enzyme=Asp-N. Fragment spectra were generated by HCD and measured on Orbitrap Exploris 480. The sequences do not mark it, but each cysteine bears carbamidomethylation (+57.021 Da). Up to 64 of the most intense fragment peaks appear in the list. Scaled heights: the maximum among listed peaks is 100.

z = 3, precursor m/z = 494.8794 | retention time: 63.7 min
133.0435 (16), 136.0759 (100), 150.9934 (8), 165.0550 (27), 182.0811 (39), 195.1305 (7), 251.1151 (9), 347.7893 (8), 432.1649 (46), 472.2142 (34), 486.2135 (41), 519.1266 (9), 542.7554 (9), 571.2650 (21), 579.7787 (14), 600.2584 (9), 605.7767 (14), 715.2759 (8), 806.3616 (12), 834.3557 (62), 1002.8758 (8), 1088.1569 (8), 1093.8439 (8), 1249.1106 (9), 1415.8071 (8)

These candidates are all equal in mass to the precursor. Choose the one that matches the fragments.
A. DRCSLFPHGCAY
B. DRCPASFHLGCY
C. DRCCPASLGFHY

B, namely DRCPASFHLGCY. Matched b and y ions stand at 2 for A, 7 for B and 2 for C.

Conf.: 0.99
Peak assignments: {"imm C(cam)": 133.0435, "imm Y": 136.0759, "y1": 182.0811, "b3": 432.1649, "b8²⁺": 486.2135, "b9²⁺": 542.7554, "b10²⁺": 571.2650, "b5": 600.2584, "a7": 806.3616, "b7": 834.3557}